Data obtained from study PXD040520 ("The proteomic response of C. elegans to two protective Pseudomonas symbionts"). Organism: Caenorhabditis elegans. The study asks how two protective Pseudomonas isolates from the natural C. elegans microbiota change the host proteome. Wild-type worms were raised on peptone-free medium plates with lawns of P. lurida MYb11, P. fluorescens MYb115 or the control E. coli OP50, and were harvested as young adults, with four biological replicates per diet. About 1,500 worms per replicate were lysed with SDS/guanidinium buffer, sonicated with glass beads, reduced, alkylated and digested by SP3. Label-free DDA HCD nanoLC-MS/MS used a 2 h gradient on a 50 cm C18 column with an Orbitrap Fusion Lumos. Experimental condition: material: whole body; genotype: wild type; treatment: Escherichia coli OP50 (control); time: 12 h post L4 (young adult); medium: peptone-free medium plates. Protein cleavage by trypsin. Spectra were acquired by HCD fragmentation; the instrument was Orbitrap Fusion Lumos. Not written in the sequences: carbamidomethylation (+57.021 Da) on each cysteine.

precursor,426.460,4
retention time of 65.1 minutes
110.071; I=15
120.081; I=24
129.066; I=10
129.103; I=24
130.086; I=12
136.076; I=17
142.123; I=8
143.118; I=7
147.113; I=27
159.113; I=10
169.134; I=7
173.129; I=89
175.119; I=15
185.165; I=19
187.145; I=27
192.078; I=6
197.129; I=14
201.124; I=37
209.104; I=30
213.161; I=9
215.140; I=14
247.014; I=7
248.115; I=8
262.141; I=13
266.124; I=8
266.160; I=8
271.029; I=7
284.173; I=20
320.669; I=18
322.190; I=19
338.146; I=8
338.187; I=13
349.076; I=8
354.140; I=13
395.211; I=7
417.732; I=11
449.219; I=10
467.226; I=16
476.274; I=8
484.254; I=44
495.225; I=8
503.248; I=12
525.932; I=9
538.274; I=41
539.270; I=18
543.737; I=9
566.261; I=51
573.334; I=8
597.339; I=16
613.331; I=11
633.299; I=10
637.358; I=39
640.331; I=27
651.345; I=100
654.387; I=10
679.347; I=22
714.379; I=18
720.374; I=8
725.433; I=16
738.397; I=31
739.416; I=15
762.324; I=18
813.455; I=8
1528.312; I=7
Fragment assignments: y1 = 147.113; y1-H2O = 129.103; imm F = 120.081; y6 = 714.379; imm Y = 136.076; imm H = 110.071; y1-NH3 = 130.086; y5 = 613.331; b2 = 129.066; y4 = 476.274; y7 = 813.455; b10++ = 495.225
Match: GAGAHGYFEVTHDITK
Est. probability: 0.90
Modified residues: none | Formula: C76H111N21O24 | Calculated mass: 1701.8111 Da | Intensity explained: 15% | Bonds covered: 6 of 15 | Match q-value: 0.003 | From protein: Catalase-2 (ctl-1, O61235) | Location: 74-89 | Neutral mass: 1701.811 Da
Likely co-fragmented peptide: AHIEDLLAEHK [z=3] - b2 = 209.104; y2 = 284.173; b3 = 322.190; y4 = 484.254; b5 = 566.261; y5 = 597.339